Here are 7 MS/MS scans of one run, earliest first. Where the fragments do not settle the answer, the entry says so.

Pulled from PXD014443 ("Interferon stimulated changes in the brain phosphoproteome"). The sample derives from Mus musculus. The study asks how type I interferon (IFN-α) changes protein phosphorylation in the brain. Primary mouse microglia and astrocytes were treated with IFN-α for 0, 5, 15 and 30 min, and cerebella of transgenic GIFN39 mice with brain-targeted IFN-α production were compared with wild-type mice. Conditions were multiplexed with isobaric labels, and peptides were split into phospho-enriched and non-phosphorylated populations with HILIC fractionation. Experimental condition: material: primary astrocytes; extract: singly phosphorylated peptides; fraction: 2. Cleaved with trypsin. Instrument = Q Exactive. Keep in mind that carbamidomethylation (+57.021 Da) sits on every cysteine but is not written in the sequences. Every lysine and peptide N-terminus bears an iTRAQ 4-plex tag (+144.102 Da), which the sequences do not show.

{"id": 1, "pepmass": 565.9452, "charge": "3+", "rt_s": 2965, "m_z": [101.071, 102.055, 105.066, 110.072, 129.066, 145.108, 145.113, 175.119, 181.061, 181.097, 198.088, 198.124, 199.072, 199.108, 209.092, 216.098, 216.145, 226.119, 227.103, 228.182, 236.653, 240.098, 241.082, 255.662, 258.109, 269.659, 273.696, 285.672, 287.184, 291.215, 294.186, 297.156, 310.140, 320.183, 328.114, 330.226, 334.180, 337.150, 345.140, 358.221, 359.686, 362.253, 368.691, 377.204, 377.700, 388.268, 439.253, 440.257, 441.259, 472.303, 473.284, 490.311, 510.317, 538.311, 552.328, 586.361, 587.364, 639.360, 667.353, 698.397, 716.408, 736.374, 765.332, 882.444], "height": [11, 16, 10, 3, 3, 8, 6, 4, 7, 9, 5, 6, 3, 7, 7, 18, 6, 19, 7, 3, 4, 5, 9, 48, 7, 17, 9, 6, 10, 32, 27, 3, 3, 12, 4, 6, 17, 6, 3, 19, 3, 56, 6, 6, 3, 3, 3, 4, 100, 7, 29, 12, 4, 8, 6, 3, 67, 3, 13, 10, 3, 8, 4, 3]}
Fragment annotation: 291.215 = y1 | 362.253 = y2 | 490.311 = y3 | 587.364 = y4 | 294.186 = y4++ | 716.408 = y5 | 216.145 = b1 | 287.184 = b2 | 358.221 = b3 | 765.332 = b6 | 472.303 = y3-H2O | 473.284 = y3-NH3 | 285.672 = y4-NH3++ | 698.397 = y5-H2O | 441.259 = b4-H3PO4 | 538.311 = b5-H3PO4 | 667.353 = b6-H3PO4 | 882.444 = b8-H3PO4 | 330.226 = a3 | 198.088 = internal SQ-H2O | 198.124 = internal PQ-CO | 199.108 = internal PE-CO | 209.092 = internal PE-H2O | 216.098 = internal SQ | 226.119 = internal PQ | 227.103 = internal PE | 240.098 = internal QE-H2O | 258.109 = internal QE | 297.156 = internal PQA | 345.140 = internal ESQ | 101.071 = imm Q | 102.055 = imm E | 145.108 = tag ion
Assignment: AAAT[Phospho]PESQEPQAK (0.99)
Error: +1.0 ppm | Taxon: Mus musculus

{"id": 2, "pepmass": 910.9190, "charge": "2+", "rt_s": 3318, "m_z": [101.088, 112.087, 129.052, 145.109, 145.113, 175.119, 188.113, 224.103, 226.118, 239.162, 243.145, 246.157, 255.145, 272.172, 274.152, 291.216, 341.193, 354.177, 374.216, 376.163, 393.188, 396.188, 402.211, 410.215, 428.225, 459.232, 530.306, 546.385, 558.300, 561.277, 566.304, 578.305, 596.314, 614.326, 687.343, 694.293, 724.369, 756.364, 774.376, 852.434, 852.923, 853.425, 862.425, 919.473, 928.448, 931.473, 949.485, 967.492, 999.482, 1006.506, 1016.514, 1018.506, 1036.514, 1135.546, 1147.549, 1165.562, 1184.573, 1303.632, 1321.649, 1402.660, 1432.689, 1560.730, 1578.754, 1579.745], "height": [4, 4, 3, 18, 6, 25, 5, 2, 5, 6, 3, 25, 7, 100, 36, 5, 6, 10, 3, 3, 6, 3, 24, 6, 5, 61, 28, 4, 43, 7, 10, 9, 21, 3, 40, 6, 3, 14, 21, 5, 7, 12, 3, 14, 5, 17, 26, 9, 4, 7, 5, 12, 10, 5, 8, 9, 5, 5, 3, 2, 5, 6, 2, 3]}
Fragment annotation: 175.119 = y1 | 272.172 = y2 | 694.293 = y6 | 274.152 = b1 | 402.211 = b2 | 459.232 = b3 | 558.300 = b4 | 687.343 = b5 | 774.376 = b6 | 928.448 = b8 | 999.482 = b9 | 255.145 = y2-NH3 | 341.193 = y3-H3PO4 | 428.225 = y4-H3PO4 | 596.314 = y6-H3PO4 | 724.369 = y7-H3PO4 | 852.434 = y9-H3PO4 | 949.485 = y10-H3PO4 | 1036.514 = y11-H3PO4 | 1165.562 = y12-H3PO4 | 1321.649 = y14-H3PO4 | 756.364 = b6-H2O | 853.425 = b7-H2O | 246.157 = a1 | 374.216 = a2 | 530.306 = a4 | 226.118 = internal QP | 354.177 = internal PGAQ | 112.087 = imm R-NH3 | 145.109 = tag ion
Assignment: EQGVESPGAQPASS[Phospho]PR (0.98)
Error: +0.6 ppm | Taxon: Mus musculus

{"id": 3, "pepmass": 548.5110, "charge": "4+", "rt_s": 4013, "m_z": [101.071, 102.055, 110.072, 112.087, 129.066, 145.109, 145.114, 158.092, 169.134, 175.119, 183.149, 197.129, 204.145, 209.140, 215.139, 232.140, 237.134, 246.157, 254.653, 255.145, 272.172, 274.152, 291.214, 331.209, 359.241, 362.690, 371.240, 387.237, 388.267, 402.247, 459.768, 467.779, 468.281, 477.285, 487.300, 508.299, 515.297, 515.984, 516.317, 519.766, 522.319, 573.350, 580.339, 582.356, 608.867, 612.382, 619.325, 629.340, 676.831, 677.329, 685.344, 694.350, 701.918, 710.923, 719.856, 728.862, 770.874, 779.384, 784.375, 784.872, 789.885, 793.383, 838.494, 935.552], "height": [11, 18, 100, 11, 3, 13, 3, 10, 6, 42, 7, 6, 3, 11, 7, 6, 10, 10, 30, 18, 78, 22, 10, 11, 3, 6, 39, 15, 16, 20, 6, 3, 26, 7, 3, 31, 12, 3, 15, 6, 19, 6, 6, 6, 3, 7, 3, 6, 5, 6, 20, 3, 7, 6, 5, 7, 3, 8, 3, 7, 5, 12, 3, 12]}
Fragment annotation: 175.119 = y1 | 272.172 = y2 | 371.240 = y3 | 508.299 = y4 | 254.653 = y4++ | 362.690 = y6++ | 274.152 = b1 | 387.237 = b2 | 515.297 = b3 | 629.340 = b4 | 158.092 = y1-NH3 | 255.145 = y2-NH3 | 789.885 = y14-H3PO4++ | 685.344 = b11-H3PO4++ | 728.862 = b12-H3PO4++ | 793.383 = b13-H3PO4++ | 246.157 = a1 | 359.241 = a2 | 487.300 = a3 | 169.134 = internal VP-CO | 197.129 = internal VP | 209.140 = internal HV-CO | 215.139 = internal TL | 237.134 = internal HV | 101.071 = imm Q | 102.055 = imm E | 110.072 = imm H | 112.087 = imm R-NH3 | 145.109 = tag ion
Assignment: EIQNGTLRES[Phospho]DSEHVPR (0.70); EIQNGT[Phospho]LRESDSEHVPR (0.20)
Localization is not certain.
Taxon: Mus musculus

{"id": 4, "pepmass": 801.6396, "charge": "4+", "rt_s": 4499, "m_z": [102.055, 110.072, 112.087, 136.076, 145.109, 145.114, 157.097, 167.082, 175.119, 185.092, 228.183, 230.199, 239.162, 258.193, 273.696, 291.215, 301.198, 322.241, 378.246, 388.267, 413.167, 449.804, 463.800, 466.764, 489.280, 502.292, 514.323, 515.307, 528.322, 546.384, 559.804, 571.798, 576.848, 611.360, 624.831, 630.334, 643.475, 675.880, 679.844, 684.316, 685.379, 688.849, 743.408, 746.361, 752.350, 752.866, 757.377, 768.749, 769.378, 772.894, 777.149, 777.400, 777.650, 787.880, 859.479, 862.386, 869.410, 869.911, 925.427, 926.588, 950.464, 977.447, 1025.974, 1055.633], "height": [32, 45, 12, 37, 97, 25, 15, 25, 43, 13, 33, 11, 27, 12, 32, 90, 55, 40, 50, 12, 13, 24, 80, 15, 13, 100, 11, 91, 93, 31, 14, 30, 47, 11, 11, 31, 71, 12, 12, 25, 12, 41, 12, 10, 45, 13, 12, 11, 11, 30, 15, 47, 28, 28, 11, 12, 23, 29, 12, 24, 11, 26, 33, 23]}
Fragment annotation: 291.215 = y1 | 378.246 = y2 | 515.307 = y3 | 630.334 = y4 | 502.292 = y6++ | 559.804 = y7++ | 688.849 = y9++ | 746.361 = y10++ | 258.193 = b1 | 643.475 = b3 | 322.241 = b3++ | 926.588 = b6 | 463.800 = b6++ | 1055.633 = b7 | 528.322 = b7++ | 576.848 = b8++ | 679.844 = y9-H2O++ | 787.880 = y11-H3PO4++ | 869.410 = y12-H3PO4++ | 977.447 = y14-H3PO4++ | 1025.974 = y15-H3PO4++ | 611.360 = b9-H2O++ | 675.880 = b10-H2O++ | 230.199 = a1 | 777.149 = precursor-H3PO4++++ | 157.097 = internal PS-CO | 167.082 = internal PS-H2O | 185.092 = internal PS | 413.167 = internal PGEE | 489.280 = internal DTK | 102.055 = imm E | 110.072 = imm H | 136.076 = imm Y | 145.109 = tag ion | 777.400 = precursor-H3PO4++++ 13C | 777.650 = precursor-H3PO4++++ 13C2 | 869.911 = y12-H3PO4++ 13C
Assignment: LLKPGEEPSEYT[Phospho]DEEDTKDHSK (0.55); LLKPGEEPS[Phospho]EYTDEEDTKDHSK (0.40)
Localization is not certain.
Taxon: Mus musculus

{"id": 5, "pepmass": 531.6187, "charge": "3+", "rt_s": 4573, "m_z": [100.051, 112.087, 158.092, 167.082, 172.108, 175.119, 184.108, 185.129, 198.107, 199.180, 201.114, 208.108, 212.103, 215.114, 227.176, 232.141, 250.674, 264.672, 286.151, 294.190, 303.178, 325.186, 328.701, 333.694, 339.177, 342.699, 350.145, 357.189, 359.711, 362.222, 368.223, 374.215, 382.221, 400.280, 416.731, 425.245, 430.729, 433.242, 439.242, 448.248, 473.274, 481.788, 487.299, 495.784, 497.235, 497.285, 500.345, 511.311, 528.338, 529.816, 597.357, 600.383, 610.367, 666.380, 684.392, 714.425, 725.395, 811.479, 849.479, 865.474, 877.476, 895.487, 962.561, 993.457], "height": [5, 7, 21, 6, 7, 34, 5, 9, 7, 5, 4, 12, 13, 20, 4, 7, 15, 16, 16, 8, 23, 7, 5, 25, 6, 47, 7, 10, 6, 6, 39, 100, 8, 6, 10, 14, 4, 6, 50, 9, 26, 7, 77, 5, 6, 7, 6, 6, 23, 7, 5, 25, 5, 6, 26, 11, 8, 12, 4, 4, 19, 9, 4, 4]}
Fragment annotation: 175.119 = y1 | 232.141 = y2 | 303.178 = y3 | 374.215 = y4 | 487.299 = y5 | 600.383 = y6 | 714.425 = y7 | 811.479 = y8 | 400.280 = b2 | 528.338 = b3 | 264.672 = b3++ | 993.457 = b7 | 497.235 = b7++ | 158.092 = y1-NH3 | 215.114 = y2-NH3 | 286.151 = y3-NH3 | 357.189 = y4-NH3 | 511.311 = b3-NH3 | 597.357 = b4-H2O | 684.392 = b5-H3PO4 | 342.699 = b5-H3PO4++ | 895.487 = b7-H3PO4 | 448.248 = b7-H3PO4++ | 500.345 = a3 | 184.108 = internal PN-CO | 185.129 = internal LA | 199.180 = internal LL-CO | 212.103 = internal PN | 227.176 = internal LL | 325.186 = internal PNL | 112.087 = imm R-NH3
Assignment: RVQSS[Phospho]PNLLAAGR (0.70); RVQS[Phospho]SPNLLAAGR (0.25)
Localization is not certain.
Taxon: Mus musculus

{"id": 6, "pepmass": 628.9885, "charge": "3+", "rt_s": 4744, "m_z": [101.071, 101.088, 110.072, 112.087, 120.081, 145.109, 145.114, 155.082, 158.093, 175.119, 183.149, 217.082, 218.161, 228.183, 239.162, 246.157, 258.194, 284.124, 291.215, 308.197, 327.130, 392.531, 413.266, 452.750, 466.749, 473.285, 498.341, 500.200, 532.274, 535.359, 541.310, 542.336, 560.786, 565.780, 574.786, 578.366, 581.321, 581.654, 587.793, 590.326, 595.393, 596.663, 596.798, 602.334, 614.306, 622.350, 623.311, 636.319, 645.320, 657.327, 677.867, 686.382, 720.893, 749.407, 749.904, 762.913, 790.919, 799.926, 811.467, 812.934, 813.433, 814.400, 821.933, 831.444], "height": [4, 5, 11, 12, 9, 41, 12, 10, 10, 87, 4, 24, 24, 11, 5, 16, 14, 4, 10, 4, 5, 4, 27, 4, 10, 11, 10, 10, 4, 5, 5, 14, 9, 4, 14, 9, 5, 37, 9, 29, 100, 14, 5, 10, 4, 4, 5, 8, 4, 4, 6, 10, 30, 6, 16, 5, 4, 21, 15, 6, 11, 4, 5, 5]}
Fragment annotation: 175.119 = y1 | 498.341 = y4 | 595.393 = y5 | 811.467 = y7 | 542.336 = y8++ | 622.350 = y9++ | 686.382 = y10++ | 246.157 = b1 | 158.093 = y1-NH3 | 578.366 = y5-NH3 | 677.867 = y10-NH3++ | 720.893 = y11-H3PO4++ | 532.274 = b7-H3PO4++ | 596.798 = b8-H3PO4++ | 645.320 = b9-H3PO4++ | 218.161 = a1 | 623.311 = precursor-NH3+++ | 217.082 = internal SE | 308.197 = internal PPL | 101.071 = imm Q | 112.087 = imm R-NH3 | 145.109 = tag ion
Assignment: TTS[Phospho]QCKSEPPLLR (0.80); TT[Phospho]SQCKSEPPLLR (0.15)
Localization is not certain.
Taxon: Mus musculus

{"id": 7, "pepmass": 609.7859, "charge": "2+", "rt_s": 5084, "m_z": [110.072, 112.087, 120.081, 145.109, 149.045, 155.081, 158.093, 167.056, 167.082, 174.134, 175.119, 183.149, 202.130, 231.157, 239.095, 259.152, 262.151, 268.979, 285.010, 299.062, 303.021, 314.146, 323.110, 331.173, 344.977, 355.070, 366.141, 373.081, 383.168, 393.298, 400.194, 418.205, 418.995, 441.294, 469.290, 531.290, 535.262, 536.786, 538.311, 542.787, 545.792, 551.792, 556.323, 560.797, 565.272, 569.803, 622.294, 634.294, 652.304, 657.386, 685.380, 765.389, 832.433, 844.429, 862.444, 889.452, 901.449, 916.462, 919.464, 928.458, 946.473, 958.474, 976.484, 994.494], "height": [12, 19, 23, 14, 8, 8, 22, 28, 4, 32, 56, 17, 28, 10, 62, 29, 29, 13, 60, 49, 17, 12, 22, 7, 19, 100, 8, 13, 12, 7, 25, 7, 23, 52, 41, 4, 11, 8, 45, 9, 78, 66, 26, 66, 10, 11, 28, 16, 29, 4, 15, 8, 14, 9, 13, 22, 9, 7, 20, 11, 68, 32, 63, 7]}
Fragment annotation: 175.119 = y1 | 262.151 = y2 | 202.130 = b1 | 259.152 = b2 | 469.290 = b4 | 556.323 = b5 | 158.093 = y1-NH3 | 331.173 = y3-H3PO4 | 418.205 = y4-H3PO4 | 565.272 = y5-H3PO4 | 652.304 = y6-H3PO4 | 765.389 = y7-H3PO4 | 862.444 = y8-H3PO4 | 919.464 = y9-H3PO4 | 538.311 = b5-H2O | 685.380 = b6-H2O | 946.473 = b9-H3PO4 | 174.134 = a1 | 231.157 = a2 | 441.294 = a4 | 560.797 = precursor-H3PO4++ | 112.087 = imm R-NH3 | 120.081 = imm F | 145.109 = tag ion
Assignment: GGPISFSS[Phospho]SR (0.80); GGPISFSSS[Phospho]R (0.10); GGPISFS[Phospho]SSR (0.05)
Localization is not certain.
Taxon: Mus musculus